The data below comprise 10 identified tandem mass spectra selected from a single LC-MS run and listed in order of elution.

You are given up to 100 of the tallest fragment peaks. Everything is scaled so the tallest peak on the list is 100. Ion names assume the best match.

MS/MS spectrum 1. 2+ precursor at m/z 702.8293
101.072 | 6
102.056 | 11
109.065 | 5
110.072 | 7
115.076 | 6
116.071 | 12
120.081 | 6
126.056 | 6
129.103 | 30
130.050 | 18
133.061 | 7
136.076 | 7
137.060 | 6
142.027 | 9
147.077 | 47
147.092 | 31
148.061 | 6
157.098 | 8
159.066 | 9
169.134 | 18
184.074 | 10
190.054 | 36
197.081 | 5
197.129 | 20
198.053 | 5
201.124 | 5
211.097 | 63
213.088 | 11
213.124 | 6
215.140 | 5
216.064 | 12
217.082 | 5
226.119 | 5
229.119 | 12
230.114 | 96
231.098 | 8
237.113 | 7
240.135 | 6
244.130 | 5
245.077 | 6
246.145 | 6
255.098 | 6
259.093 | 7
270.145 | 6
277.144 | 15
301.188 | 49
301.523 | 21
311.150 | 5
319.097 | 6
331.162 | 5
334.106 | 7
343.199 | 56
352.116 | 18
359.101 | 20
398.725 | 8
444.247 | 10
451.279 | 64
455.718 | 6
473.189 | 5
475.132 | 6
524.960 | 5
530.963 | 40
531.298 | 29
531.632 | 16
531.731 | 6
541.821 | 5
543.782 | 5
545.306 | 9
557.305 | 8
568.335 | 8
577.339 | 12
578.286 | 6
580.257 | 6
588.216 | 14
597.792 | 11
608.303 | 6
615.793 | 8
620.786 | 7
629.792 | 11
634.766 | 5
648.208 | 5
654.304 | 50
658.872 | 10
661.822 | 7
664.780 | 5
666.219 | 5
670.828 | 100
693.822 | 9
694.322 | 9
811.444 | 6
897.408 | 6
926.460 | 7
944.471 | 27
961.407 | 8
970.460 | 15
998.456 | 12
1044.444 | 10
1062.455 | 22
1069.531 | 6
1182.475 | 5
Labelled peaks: 147.077 [y1] | 246.145 [y2] | 343.199 [y3] | 444.247 [y4] | 543.782 [y10 2+] | 608.303 [y11 2+] | 190.054 [b1] | 319.097 [b2] | 961.407 [b8] | 1062.455 [b9] | 531.731 [b9 2+] | 580.257 [b10 2+] | 629.792 [b11 2+] | 130.050 [y1-NH3] | 229.119 [y2-NH3] | 1069.531 [y10-NH3] | 255.098 [b2-CH4SO] | 897.408 [b8-CH4SO] | 998.456 [b9-CH4SO] | 1044.444 [b9-H2O] | 620.786 [b11-H2O 2+] | 670.828 [precursor-CH4SO 2+] | 693.822 [precursor-H2O 2+] | 101.072 [imm. Q] | 102.056 [imm. E] | 694.322 [precursor-H2O 2+ 13C]
Sequences that fit: {"[+42.0106]-M[+15.9949]EEGGRDKTPVQ": 0.99}
PTMs: acetylation on the N-terminus and oxidation on M1
Organism: Mus musculus
Precursor neutral mass: 1403.644 Da

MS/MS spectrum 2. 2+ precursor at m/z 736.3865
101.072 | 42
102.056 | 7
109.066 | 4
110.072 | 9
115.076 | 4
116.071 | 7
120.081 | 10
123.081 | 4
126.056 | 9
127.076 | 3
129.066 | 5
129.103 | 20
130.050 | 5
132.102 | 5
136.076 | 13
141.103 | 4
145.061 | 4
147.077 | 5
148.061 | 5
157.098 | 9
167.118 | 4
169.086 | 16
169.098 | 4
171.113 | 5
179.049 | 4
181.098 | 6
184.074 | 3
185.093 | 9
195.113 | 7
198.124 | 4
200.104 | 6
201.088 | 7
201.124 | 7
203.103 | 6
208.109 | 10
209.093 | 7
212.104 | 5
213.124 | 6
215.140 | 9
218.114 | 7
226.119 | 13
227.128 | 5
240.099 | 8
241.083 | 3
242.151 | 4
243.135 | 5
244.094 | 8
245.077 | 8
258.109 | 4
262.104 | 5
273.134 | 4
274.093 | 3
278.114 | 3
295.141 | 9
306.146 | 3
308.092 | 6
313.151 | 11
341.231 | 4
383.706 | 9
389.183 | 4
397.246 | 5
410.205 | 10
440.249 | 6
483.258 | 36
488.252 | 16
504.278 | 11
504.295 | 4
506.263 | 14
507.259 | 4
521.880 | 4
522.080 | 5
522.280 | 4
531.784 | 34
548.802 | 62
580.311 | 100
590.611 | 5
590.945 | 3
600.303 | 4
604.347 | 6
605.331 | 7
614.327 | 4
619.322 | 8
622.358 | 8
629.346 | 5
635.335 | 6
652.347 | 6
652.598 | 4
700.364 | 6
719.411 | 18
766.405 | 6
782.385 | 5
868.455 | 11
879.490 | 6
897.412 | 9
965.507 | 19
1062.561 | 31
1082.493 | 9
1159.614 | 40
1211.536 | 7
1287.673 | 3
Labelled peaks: 132.102 [y1] | 700.364 [y6] | 868.455 [y8] | 965.507 [y9] | 483.258 [y9 2+] | 1062.561 [y10] | 531.784 [y10 2+] | 1159.614 [y11] | 580.311 [y11 2+] | 1287.673 [y12] | 185.093 [b2] | 313.151 [b3] | 410.205 [b4] | 507.259 [b5] | 548.802 [b11 2+] | 243.135 [y2-H2O] | 635.335 [y12-H2O 2+] | 295.141 [b3-H2O] | 157.098 [a2] | 141.103 [int(PA-CO)] | 167.118 [int(PP-CO)] | 169.098 [int(PA)] | 195.113 [int(PP)] | 198.124 [int(PQ-CO)] | 226.119 [int(PQ)] | 245.077 [int(DE)] | 614.327 [int(PQPPPP)] | 101.072 [imm. Q] | 102.056 [imm. E]
Sequences that fit: {"SPQPPPPAPARDEL": 0.99}
PTMs: none
Organism: Mus musculus
Precursor neutral mass: 1470.758 Da

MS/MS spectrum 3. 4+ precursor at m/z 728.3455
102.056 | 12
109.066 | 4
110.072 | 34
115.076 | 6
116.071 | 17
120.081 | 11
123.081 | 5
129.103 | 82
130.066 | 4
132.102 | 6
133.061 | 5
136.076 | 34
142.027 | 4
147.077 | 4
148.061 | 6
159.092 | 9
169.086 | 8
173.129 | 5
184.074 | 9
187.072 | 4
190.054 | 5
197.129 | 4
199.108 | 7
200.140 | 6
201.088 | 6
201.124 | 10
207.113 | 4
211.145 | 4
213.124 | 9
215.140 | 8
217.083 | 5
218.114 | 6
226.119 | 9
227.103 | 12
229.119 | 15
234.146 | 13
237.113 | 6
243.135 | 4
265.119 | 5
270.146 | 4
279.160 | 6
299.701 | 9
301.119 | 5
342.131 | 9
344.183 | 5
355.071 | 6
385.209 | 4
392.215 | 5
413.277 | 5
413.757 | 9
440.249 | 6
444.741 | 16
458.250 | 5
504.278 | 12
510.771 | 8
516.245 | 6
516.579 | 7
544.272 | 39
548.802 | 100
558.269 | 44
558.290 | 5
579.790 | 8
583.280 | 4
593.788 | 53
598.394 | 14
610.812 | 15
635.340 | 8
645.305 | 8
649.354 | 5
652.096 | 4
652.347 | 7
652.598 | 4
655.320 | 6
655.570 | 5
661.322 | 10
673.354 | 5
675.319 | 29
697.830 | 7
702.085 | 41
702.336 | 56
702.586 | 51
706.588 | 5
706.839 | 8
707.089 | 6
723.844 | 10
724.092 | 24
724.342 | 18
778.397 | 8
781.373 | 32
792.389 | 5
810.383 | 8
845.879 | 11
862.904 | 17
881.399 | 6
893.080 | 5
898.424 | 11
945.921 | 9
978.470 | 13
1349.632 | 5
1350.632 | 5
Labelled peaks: 234.146 [y2] | 392.215 [y4] | 649.354 [y6] | 778.397 [y7] | 510.771 [y9 2+] | 610.812 [y11 2+] | 781.373 [y14 2+] | 862.904 [y15 2+] | 898.424 [y16 2+] | 655.320 [y22 4+] | 792.389 [b6] | 978.470 [b7] | 558.269 [b8 2+] | 593.788 [b9 2+] | 1349.632 [b10] | 675.319 [b10 2+] | 723.844 [b11 2+] | 845.879 [b13 2+] | 881.399 [b14 2+] | 945.921 [b15 2+] | 893.080 [b22 3+] | 444.741 [y8-H2O 2+] | 265.119 [a2] | 724.092 [precursor-NH3 4+] | 342.131 [int(PED)] | 102.056 [imm. E] | 110.072 [imm. H] | 136.076 [imm. Y] | 159.092 [imm. W] | 655.570 [y22 4+ 13C] | 724.342 [precursor-NH3 4+ 13C] | 1350.632 [b10 13C]
Sequences that fit: {"YEERLTWHAYPEDAENKEKESAKS": 0.99}
PTMs: none
Organism: Mus musculus
Precursor neutral mass: 2909.353 Da

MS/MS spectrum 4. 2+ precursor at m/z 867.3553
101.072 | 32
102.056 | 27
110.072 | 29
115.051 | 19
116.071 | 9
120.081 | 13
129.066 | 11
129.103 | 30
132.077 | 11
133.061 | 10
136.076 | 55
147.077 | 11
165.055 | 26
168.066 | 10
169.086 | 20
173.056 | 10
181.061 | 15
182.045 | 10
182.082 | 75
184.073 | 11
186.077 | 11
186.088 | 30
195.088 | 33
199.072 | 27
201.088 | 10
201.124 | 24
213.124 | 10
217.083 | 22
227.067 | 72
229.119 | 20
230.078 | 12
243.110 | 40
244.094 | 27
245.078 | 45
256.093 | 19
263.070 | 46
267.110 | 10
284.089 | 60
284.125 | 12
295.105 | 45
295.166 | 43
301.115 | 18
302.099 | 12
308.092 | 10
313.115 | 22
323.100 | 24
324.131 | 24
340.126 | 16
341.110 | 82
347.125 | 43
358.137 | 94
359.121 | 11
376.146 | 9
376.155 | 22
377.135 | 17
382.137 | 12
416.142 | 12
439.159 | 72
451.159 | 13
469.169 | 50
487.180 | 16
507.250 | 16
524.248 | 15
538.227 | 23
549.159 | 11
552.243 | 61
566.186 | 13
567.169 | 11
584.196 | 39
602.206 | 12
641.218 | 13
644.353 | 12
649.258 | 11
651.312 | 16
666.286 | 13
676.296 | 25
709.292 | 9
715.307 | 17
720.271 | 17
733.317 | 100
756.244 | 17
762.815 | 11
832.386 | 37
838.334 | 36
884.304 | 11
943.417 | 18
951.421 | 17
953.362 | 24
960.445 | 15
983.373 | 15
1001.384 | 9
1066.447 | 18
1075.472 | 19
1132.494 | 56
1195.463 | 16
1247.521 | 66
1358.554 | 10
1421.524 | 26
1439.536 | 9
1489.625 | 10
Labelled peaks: 182.082 [y1] | 295.166 [y2] | 676.296 [y5] | 733.317 [y6] | 832.386 [y7] | 960.445 [y8] | 1075.472 [y9] | 1132.494 [y10] | 1247.521 [y11] | 1489.625 [y14] | 245.078 [b2] | 302.099 [b3] | 359.121 [b4] | 487.180 [b5] | 602.206 [b6] | 1001.384 [b10] | 1195.463 [b12] | 1439.536 [b14] | 720.271 [b14 2+] | 715.307 [y6-H2O] | 943.417 [y8-NH3] | 1358.554 [y12-NH3] | 227.067 [b2-H2O] | 284.089 [b3-H2O] | 341.110 [b4-H2O] | 469.169 [b5-H2O] | 584.196 [b6-H2O] | 641.218 [b7-H2O] | 756.244 [b8-H2O] | 884.304 [b9-H2O] | 983.373 [b10-H2O] | 1421.524 [b14-H2O] | 102.056 [a1] | 217.083 [a2] | 115.051 [int(GG)] | 173.056 [int(DG)] | 186.088 [int(GQ)] | 195.088 [int(GH)] | 201.124 [int(DL-CO)] | 229.119 [int(DL)] | 230.078 [int(DGG)] | 243.110 [int(GGQ)] | 244.094 [int(QD)] | 267.110 [int(HE)] | 301.115 [int(GQD)] | 324.131 [int(GHE)] | 358.137 [int(DGGQ)] | 382.137 [int(HED)] | 416.142 [int(QDGD)] | 439.159 [int(GHED)] | 101.072 [imm. Q] | 110.072 [imm. H] | 136.076 [imm. Y]
Sequences that fit: {"EDGGQDGDQVGHEDLY": 0.99}
PTMs: none
Organism: Mus musculus
Precursor neutral mass: 1732.696 Da

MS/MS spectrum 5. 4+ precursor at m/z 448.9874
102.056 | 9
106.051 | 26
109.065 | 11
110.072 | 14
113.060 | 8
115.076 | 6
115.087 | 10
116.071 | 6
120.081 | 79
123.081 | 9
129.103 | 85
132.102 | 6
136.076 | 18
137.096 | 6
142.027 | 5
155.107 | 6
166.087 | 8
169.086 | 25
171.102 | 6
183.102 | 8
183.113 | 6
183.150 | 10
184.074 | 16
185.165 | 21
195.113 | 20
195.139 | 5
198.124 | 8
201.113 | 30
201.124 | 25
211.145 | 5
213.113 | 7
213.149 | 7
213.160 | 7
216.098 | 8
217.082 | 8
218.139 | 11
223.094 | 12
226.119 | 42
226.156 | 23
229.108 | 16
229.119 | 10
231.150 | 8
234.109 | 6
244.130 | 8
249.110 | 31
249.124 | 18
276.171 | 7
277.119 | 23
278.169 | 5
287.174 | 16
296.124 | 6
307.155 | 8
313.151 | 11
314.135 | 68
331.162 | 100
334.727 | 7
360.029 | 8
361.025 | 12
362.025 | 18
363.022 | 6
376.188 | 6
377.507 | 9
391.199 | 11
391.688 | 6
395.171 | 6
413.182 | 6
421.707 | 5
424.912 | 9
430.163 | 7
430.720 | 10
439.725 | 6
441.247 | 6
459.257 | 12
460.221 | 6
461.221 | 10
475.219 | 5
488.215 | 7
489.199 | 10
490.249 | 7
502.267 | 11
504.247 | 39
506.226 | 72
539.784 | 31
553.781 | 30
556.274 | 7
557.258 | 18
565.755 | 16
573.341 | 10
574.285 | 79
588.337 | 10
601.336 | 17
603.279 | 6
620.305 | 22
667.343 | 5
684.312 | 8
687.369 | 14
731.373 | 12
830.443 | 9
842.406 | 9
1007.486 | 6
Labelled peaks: 106.051 [y1] | 234.109 [y2] | 331.162 [y3] | 459.257 [y4] | 574.285 [y5] | 687.369 [y6] | 276.171 [b2] | 391.199 [b3] | 506.226 [b4] | 603.279 [b5] | 731.373 [b6] | 439.725 [b7 2+] | 1007.486 [b8] | 504.247 [b8 2+] | 553.781 [b9 2+] | 216.098 [y2-H2O] | 217.082 [y2-NH3] | 313.151 [y3-H2O] | 314.135 [y3-NH3] | 441.247 [y4-H2O] | 556.274 [y5-H2O] | 557.258 [y5-NH3] | 488.215 [b4-H2O] | 489.199 [b4-NH3] | 430.720 [b7-H2O 2+] | 185.165 [int(VI-CO)] | 198.124 [int(PQ-CO)] | 201.124 [int(EV-CO)] | 213.160 [int(VI)] | 226.119 [int(PQ)] | 226.156 [int(PK)] | 229.119 [int(EV)] | 244.130 [int(DK)] | 249.124 [int(FE-CO)] | 277.119 [int(FE)] | 376.188 [int(FEV)] | 502.267 [int(PKFE)] | 601.336 [int(PKFEV)] | 102.056 [imm. E] | 120.081 [imm. F]
Sequences that fit: {"KFDDPKFEVIDKPQS": 0.99}
PTMs: none
Organism: Mus musculus
Precursor neutral mass: 1791.920 Da

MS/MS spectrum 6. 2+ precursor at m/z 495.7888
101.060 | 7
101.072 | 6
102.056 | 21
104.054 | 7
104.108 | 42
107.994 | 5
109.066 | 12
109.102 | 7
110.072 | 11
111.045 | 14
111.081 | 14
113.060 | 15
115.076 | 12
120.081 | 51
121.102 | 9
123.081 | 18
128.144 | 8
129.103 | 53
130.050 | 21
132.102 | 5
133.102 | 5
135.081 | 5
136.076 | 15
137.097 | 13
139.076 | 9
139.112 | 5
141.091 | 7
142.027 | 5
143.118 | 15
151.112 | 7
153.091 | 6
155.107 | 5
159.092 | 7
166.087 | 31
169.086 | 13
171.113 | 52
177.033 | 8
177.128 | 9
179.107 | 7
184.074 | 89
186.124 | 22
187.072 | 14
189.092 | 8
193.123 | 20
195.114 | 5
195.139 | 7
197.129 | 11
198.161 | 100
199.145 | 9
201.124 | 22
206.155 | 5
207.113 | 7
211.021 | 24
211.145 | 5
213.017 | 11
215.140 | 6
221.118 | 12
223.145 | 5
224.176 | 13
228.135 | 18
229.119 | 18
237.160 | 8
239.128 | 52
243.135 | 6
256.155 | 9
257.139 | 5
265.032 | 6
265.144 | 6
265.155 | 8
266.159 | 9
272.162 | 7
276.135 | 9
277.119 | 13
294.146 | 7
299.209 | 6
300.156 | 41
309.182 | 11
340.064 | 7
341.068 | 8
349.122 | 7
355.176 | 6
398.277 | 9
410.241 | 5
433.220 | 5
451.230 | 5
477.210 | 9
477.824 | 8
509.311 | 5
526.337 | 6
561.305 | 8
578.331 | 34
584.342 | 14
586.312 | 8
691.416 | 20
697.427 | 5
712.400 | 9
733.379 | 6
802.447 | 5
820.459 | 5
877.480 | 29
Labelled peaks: 166.087 [y1] | 294.146 [y2] | 578.331 [y5] | 691.416 [y6] | 820.459 [y7] | 877.480 [y8] | 171.113 [b2] | 300.156 [b3] | 697.427 [b7] | 276.135 [y2-H2O] | 277.119 [y2-NH3] | 561.305 [y5-NH3] | 802.447 [y7-H2O] | 143.118 [a2] | 272.162 [a3] | 299.209 [int(LGK)] | 398.277 [int(LGKV)] | 101.072 [imm. Q] | 102.056 [imm. E] | 120.081 [imm. F]
Sequences that fit: {"LGELGKVQF": 0.99}
PTMs: none
Organism: Mus musculus
Precursor neutral mass: 989.563 Da

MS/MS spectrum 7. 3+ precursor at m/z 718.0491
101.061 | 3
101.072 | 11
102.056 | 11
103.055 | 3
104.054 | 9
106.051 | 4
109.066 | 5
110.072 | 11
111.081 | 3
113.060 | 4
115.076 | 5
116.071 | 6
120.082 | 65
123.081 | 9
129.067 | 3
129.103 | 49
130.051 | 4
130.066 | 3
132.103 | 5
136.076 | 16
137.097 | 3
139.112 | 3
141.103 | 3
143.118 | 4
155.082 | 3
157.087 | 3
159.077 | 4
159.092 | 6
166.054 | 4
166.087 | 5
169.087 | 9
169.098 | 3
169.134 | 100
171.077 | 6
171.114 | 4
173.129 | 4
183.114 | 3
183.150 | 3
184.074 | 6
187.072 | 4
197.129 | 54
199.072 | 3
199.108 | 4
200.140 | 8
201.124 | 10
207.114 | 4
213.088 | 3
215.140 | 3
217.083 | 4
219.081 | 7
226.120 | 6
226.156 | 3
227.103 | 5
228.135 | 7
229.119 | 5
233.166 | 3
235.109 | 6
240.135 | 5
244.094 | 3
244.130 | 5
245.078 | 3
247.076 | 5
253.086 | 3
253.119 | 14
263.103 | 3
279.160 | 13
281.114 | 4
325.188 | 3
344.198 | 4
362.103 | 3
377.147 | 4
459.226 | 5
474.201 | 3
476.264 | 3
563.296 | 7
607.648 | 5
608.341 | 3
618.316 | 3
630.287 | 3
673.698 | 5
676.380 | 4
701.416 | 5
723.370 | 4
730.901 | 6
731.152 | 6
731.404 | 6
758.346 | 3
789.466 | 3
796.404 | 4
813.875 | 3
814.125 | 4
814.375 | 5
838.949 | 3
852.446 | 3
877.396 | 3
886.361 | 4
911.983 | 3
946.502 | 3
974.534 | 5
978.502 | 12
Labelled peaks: 106.051 [y1] | 253.119 [y2] | 608.341 [y5] | 723.370 [y6] | 978.502 [y16 2+] | 197.129 [b2] | 344.198 [b3] | 459.226 [b4] | 235.109 [y2-H2O] | 946.502 [y16-CH4SO 2+] | 169.134 [a2] | 377.147 [int(FDN)] | 101.072 [imm. Q] | 104.054 [imm. M] | 120.082 [imm. F]
Sequences that fit: {"PVFDNLM[+15.9949]QQKLVDKNIFS": 0.90}
PTMs: oxidation on M7
Precursor neutral mass: 2151.125 Da

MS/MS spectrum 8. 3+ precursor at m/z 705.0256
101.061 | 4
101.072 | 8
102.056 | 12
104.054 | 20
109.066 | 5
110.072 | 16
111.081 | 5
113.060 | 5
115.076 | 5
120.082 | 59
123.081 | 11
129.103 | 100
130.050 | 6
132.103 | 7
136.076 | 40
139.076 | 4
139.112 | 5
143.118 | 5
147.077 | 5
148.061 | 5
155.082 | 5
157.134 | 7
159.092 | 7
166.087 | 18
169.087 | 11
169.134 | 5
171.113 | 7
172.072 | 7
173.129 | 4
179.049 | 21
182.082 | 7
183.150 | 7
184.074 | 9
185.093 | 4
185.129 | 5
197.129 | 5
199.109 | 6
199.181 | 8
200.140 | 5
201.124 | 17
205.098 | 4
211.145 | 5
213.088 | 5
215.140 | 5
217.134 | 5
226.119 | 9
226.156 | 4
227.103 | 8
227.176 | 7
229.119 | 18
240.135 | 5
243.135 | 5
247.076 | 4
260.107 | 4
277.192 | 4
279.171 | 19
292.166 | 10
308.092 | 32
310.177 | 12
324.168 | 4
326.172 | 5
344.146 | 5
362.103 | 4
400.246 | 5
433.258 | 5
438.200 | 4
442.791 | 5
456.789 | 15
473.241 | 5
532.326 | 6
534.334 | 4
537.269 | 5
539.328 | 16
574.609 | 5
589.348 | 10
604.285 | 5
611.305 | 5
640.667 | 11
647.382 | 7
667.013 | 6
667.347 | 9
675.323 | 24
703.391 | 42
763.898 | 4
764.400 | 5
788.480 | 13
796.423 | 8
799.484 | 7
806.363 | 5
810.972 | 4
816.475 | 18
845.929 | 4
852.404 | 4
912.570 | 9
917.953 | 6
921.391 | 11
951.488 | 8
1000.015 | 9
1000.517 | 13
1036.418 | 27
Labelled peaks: 166.087 [y1] | 279.171 [y2] | 539.328 [y9 2+] | 604.285 [b6] | 675.323 [b7] | 806.363 [b8] | 921.391 [b9] | 1036.418 [b10] | 917.953 [b17 2+] | 852.404 [b16-H2O 2+] | 102.056 [a1] | 260.107 [int(GAM)] | 362.103 [int(MDD)] | 104.054 [imm. M] | 120.082 [imm. F]
Sequences that fit: {"ERGGFGAMDDPFKNKALLF": 0.90}
PTMs: none
Organism: Mus musculus
Precursor neutral mass: 2112.055 Da

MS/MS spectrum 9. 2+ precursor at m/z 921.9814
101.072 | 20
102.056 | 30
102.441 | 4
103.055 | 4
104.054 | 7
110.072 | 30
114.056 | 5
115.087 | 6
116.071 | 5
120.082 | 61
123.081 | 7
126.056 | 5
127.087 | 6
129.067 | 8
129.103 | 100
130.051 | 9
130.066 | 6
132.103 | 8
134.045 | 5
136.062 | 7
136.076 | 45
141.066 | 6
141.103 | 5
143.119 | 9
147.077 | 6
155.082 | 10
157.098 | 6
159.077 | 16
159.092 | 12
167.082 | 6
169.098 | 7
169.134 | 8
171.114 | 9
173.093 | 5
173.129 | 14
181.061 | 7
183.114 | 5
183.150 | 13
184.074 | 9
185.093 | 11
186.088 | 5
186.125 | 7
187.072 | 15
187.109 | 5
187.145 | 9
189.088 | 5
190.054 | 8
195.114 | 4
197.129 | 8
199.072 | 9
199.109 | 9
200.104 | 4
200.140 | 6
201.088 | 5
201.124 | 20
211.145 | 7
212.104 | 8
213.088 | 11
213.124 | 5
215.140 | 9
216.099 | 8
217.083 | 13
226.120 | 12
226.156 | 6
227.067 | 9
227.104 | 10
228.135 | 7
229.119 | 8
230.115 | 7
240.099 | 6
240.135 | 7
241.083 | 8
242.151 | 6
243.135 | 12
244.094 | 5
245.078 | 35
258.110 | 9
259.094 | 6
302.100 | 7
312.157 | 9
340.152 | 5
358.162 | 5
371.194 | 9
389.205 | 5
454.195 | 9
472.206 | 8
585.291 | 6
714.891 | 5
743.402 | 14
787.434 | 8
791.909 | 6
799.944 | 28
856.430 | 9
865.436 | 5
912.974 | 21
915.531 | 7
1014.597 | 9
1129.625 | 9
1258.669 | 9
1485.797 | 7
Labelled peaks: 132.103 [y1] | 389.205 [y3] | 787.434 [y6] | 915.531 [y7] | 1014.597 [y8] | 1129.625 [y9] | 1258.669 [y10] | 714.891 [y12 2+] | 1485.797 [y13] | 743.402 [y13 2+] | 799.944 [y14 2+] | 245.078 [b2] | 358.162 [b3] | 472.206 [b5] | 585.291 [b6] | 791.909 [b14 2+] | 856.430 [b15 2+] | 243.135 [y2-H2O] | 371.194 [y3-H2O] | 227.067 [b2-H2O] | 340.152 [b3-H2O] | 454.195 [b5-H2O] | 102.056 [a1] | 217.083 [a2] | 912.974 [precursor-H2O 2+] | 228.135 [int(IGG)] | 101.072 [imm. Q]
Sequences that fit: {"EDIGGLEDVKRELQEL": 0.99}
PTMs: none
Organism: Mus musculus
Precursor neutral mass: 1841.948 Da

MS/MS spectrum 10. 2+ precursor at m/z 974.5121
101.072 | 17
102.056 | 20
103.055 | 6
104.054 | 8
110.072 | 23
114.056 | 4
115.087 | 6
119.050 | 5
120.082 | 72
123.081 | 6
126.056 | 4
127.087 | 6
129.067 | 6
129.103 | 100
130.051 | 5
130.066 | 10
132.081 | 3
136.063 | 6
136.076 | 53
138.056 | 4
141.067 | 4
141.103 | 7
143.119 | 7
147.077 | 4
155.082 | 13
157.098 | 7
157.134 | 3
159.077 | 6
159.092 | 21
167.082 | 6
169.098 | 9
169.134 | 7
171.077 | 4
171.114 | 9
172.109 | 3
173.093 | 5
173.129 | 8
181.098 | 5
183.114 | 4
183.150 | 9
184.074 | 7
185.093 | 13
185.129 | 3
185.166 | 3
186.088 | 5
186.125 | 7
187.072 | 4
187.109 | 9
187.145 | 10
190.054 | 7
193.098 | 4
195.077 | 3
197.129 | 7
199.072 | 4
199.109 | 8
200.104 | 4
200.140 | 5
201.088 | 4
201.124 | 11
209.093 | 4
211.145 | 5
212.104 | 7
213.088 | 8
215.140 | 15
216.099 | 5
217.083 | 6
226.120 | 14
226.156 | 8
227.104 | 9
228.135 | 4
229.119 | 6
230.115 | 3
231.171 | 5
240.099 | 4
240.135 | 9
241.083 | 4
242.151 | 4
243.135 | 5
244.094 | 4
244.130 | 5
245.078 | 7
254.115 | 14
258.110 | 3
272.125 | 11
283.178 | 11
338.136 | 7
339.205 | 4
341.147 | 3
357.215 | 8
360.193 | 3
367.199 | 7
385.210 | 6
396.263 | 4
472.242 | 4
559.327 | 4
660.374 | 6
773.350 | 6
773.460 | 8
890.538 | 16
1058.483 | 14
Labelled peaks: 231.171 [y2] | 890.538 [y8] | 185.093 [b2] | 272.125 [b3] | 385.210 [b4] | 472.242 [b5] | 773.350 [b7] | 1058.483 [b10] | 167.082 [b2-H2O] | 254.115 [b3-H2O] | 367.199 [b4-H2O] | 157.098 [a2] | 244.130 [a3] | 357.215 [a4] | 283.178 [int(PGK)] | 396.263 [int(PGKL)] | 559.327 [int(PGKLY)] | 660.374 [int(PGKLYT)] | 136.076 [imm. Y] | 159.092 [imm. W]
Sequences that fit: {"PSSISWDGLDPGKLYTLV": 0.90}
PTMs: none
Organism: Mus musculus
Precursor neutral mass: 1947.010 Da

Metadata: The sample material stems from Mus musculus. The sample: material: brain; strain: C57BL/KS; genotype: Lepr db/+; health: lean control; time: age 15 weeks. Protease treatment was omitted before the peptides were measured. MS/MS fragmentation: HCD.